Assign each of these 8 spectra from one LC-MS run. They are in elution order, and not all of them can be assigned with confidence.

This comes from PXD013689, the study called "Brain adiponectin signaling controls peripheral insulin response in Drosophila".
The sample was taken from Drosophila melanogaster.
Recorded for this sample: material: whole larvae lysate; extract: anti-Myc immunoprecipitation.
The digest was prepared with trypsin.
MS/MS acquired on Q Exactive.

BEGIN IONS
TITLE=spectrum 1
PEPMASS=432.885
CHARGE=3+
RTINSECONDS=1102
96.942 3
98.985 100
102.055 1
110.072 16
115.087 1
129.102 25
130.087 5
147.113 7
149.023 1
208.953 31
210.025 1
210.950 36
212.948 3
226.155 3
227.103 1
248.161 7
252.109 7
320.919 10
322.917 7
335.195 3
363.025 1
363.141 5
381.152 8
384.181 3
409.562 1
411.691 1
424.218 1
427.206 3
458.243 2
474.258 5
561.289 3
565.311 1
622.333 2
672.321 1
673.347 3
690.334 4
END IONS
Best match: HNEPKESPETK with an M+1 precursor, probability 0.90
Order not fixed by the main ion series: H1-N2, P4-K5, P8-E9
Assigned peaks: 129.102 -> y(1)-18, 110.072 -> imm. H, 381.152 -> b(3), 147.113 -> y(1), 252.109 -> b(2), 248.161 -> y(2), 130.087 -> y(1)-17, 363.141 -> b(3)-18, 474.258 -> y(4), 690.334 -> y(6), 561.289 -> y(5), 458.243 -> y(8)(2+), 411.691 -> b(7)(2+), 672.321 -> y(6)-18, 102.055 -> imm. E

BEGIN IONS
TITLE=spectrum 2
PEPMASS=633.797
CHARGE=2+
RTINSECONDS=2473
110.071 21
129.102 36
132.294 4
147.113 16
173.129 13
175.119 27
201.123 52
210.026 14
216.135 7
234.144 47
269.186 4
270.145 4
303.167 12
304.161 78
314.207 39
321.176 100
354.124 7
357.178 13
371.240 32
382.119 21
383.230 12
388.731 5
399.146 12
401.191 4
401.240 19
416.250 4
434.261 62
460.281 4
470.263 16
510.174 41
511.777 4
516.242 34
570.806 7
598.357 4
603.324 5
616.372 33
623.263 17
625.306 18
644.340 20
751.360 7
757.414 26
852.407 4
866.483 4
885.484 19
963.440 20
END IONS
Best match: C[Pyro-carbamidomethyl]THQLKPDER, probability 0.75; alternatively another sequence or form, probability 0.25
Assigned peaks: 304.161 -> y(2), 510.174 -> b(4), 516.242 -> y(4), 175.119 -> y(1), 757.414 -> y(6), 382.119 -> b(3), 110.071 -> imm. H, 644.340 -> y(5), 963.440 -> b(8), 885.484 -> y(7), 623.263 -> b(5), 354.124 -> a(3), 751.360 -> b(6), 511.777 -> y(8)(2+)

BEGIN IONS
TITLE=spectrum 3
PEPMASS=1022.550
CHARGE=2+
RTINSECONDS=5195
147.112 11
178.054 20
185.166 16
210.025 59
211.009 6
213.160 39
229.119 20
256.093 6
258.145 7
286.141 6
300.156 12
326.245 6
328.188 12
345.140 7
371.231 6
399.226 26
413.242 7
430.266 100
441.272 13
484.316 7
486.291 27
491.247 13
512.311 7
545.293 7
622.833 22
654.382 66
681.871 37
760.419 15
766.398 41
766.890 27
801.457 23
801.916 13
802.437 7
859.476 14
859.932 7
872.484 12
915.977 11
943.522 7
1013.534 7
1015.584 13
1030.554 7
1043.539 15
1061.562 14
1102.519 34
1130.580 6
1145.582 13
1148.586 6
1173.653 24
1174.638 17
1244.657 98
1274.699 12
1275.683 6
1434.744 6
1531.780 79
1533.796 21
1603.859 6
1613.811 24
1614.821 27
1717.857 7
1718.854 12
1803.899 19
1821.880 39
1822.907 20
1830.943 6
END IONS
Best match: VLLDAPC[Carbamidomethyl]TGTGVVSKDPSVK with an M+1 precursor, probability 0.99
Source protein: LD11307p (Dmel\CG8545, A1Z909)
Position in protein: 508-527
Order not fixed by the main ion series: V1-L2, G9-T10, G11-V12, S14-K15, P17-V19
Assigned peaks: 430.266 -> y(4), 1531.780 -> y(15), 766.398 -> y(15)(2+), 213.160 -> b(2), 1614.821 -> b(16) 13C, 1173.653 -> y(12), 1613.811 -> b(16), 185.166 -> a(2), 760.419 -> y(7), 859.476 -> y(8), 441.272 -> b(4), 1015.584 -> y(10), 801.916 -> y(16)(2+), 300.156 -> LDA internal, 1718.854 -> y(17) 13C, 1274.699 -> y(13), 915.977 -> y(18)(2+), 147.112 -> y(1), 258.145 -> TGV internal, 1013.534 -> p-17(2+), 1717.857 -> y(17), 484.316 -> a(5), 545.293 -> y(5), 413.242 -> y(4)-17, 512.311 -> b(5), 1434.744 -> y(14), 326.245 -> b(3), 1830.943 -> y(18)

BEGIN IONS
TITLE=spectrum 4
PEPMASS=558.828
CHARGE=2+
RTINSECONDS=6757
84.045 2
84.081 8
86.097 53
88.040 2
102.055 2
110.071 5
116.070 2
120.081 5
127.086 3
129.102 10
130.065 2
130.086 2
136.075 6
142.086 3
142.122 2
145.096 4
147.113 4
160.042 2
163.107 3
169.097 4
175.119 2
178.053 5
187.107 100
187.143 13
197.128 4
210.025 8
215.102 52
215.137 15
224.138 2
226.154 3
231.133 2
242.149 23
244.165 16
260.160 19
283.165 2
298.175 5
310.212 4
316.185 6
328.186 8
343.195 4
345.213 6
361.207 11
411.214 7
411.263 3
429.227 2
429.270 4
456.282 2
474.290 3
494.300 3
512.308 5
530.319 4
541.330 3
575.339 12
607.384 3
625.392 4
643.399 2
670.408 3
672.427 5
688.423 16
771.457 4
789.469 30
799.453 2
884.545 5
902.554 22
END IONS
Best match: DVLTITLTP[Oxidation]K, probability 0.75; alternatively another sequence or form, probability 0.25
Assigned peaks: 187.107 -> a(2), 86.097 -> imm. L/I, 215.102 -> b(2), 789.469 -> y(7), 242.149 -> y(2)-18, 902.554 -> y(8), 260.160 -> y(2), 688.423 -> y(6), 215.137 -> LT internal, 187.143 -> LT-28 internal, 575.339 -> y(5), 361.207 -> y(3), 129.102 -> y(1)-18, 328.186 -> b(3), 84.081 -> imm. K-17, 316.185 -> TIT internal, 884.545 -> y(8)-18, 298.175 -> TIT-18 internal, 429.270 -> LTIT internal, 147.113 -> y(1), 343.195 -> y(3)-18, 771.457 -> y(7)-18, 197.128 -> LT-18 internal, 670.408 -> y(6)-18, 474.290 -> y(4), 88.040 -> a(1), 456.282 -> y(4)-18, 130.086 -> y(1)-17

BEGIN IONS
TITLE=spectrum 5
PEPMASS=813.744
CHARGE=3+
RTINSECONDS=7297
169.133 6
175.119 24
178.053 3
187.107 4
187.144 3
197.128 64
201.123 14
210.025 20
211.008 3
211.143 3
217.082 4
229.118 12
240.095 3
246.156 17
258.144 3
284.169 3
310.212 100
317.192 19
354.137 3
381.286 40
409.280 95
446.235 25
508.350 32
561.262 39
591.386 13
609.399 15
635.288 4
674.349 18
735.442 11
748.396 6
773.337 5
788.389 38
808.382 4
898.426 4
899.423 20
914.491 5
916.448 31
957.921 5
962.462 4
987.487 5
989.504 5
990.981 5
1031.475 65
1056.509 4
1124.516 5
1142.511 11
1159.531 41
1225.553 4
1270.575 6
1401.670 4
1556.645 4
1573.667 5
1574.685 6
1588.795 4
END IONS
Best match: [Delta:H(2)C(2)]-LGLVVTSGLGDNQQDQNLDEAAR, probability 0.90
Source protein: Protein 4.1 homolog (cora, Q9V8R9)
Position in protein: 516-538
Order not fixed by the main ion series: L1-G2, S7-Q13
Assigned peaks: 310.212 -> b(3), 409.280 -> b(4), 1031.475 -> y(9), 197.128 -> b(2), 1159.531 -> y(10), 381.286 -> a(4), 561.262 -> y(5), 788.389 -> y(7), 508.350 -> b(5), 916.448 -> y(8), 446.235 -> y(4), 175.119 -> y(1), 899.423 -> y(8)-17, 317.192 -> y(3), 674.349 -> y(6), 246.156 -> y(2), 609.399 -> b(6), 201.123 -> VT internal, 591.386 -> b(6)-18, 229.118 -> LD internal, 735.442 -> b(8)-18, 1142.511 -> y(10)-17, 1270.575 -> y(11)-17, 169.133 -> a(2), 957.921 -> y(18)-17(2+), 1556.645 -> y(14)-17, 1056.509 -> y(20)-18(2+), 635.288 -> y(11)-18(2+), 258.144 -> SGL internal

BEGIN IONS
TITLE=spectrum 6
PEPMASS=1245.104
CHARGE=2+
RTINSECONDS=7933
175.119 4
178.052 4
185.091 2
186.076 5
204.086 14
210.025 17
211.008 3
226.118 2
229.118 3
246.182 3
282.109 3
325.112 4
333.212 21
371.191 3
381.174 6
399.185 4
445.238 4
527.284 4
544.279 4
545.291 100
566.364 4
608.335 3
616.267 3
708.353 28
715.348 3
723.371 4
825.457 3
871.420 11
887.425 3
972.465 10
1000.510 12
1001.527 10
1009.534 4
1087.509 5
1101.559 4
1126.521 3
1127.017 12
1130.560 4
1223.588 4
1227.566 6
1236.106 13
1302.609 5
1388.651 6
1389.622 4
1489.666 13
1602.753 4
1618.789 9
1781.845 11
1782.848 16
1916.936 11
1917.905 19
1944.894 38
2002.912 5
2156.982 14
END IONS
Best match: RLE[Dehydrated]WVATISDGGSYTYYPDSVK, probability 0.10; alternatively RLEWVAT[Dehydrated]ISDGGSYTYYPDSVK, probability 0.10; alternatively RLEWVATISD[Dehydrated]GGSYTYYPDSVK, probability 0.05; alternatively RLEWVATIS[Dehydrated]DGGSYTYYPDSVK, probability 0.05; alternatively another sequence or form, probability 0.70
Assigned peaks (first sequence): 545.291 -> y(5), 1944.894 -> b(17), 708.353 -> y(6), 333.212 -> y(3), 1782.848 -> b(16) 13C, 2156.982 -> b(19), 1236.106 -> p-18(2+), 871.420 -> y(7), 1781.845 -> b(16), 972.465 -> y(8), 1618.789 -> b(15), 399.185 -> PDSV internal, 527.284 -> y(5)-18, 246.182 -> y(2)

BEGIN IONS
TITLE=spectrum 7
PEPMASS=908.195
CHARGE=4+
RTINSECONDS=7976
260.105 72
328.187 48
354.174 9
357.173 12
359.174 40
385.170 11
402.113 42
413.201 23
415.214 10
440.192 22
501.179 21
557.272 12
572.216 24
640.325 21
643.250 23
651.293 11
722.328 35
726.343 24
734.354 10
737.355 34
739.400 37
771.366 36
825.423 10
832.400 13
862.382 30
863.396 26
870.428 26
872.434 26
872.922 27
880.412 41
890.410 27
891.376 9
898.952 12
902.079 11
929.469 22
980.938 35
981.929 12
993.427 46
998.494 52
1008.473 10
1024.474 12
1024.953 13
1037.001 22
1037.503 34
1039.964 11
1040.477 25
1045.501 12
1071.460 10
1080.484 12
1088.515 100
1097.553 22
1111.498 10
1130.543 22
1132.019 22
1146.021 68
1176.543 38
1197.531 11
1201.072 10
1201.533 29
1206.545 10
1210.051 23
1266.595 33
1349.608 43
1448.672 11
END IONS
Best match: MQVPLSDVQVLQDPTDAETLVGGDKEETFAHMK with an M+1 precursor, probability 0.90
Order not fixed by the main ion series: M1-Q2, P4-D7, P14-L20, G22-E26, T28-A30, H31-K33
Assigned peaks: 1088.515 -> y(20)(2+), 260.105 -> b(2), 1146.021 -> y(21)(2+), 998.494 -> b(9), 1349.608 -> y(12), 359.174 -> b(3), 771.366 -> b(7), 980.938 -> y(18)-17(2+), 1266.595 -> y(23)(2+), 1201.533 -> y(22)-17(2+), 863.396 -> y(7), 870.428 -> b(8), 413.201 -> PLSD internal, 1210.051 -> y(22)(2+), 1097.553 -> b(10), 640.325 -> PLSDVQ internal, 357.173 -> LQD internal, 385.170 -> PTDA internal, 1448.672 -> y(13), 734.354 -> y(6), 415.214 -> y(3)

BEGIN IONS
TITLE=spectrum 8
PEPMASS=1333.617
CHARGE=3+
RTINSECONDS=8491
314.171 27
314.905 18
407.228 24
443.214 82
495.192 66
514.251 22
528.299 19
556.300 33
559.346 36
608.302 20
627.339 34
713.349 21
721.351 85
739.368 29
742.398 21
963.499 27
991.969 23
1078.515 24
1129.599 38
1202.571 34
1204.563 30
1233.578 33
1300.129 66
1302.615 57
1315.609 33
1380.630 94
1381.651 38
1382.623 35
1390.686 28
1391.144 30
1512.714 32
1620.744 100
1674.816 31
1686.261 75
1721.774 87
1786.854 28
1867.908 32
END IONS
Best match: LAEELAMSEEDDAQEQLIDIYERLDDMSADLAEVK with an M+1 precursor, probability 0.90
Source protein: ATP-binding cassette sub-family F member 2 (Dmel\CG9281, Q9VXR5)
Position in protein: 163-197
Order not fixed by the main ion series: L1-E3, S8-E9, E10-D11, D12-I18, I20-D25, M27-D30, L31-K35
Assigned peaks: 1620.744 -> y(28)(2+), 1721.774 -> y(30)(2+), 443.214 -> b(4), 1686.261 -> y(29)(2+), 1381.651 -> y(24)-18(2+), 559.346 -> y(5), 627.339 -> b(6), 556.300 -> b(5), 1867.908 -> y(16), 1512.714 -> y(26)(2+), 1390.686 -> y(24)(2+), 963.499 -> y(9), 314.171 -> b(3), 1078.515 -> y(10), 991.969 -> y(17)(2+)